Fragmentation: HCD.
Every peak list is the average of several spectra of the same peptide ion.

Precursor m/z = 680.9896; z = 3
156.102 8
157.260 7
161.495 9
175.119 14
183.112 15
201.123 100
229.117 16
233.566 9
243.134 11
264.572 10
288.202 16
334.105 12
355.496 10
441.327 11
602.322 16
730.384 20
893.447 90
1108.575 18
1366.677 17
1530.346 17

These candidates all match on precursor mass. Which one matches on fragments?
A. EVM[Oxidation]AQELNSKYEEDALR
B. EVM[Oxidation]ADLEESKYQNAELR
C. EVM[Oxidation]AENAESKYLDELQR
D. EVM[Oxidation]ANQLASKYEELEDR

The answer is B, EVM[Oxidation]ADLEESKYQNAELR. The number of matched b and y ions is 3 for A, 7 for B, 2 for C and 2 for D.

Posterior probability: 99%
Peak annotations:
m/z 175.12: y1 +R
m/z 288.20: y2 +L
m/z 602.32: y5 +NAE
m/z 730.38: y6 +Q
m/z 893.45: y7 +Y
m/z 1108.58: y9 +SK
m/z 229.12: b2 +EV
m/z 201.12: a2
m/z 243.13: internal LE
m/z 334.11: internal M[Oxidation]AD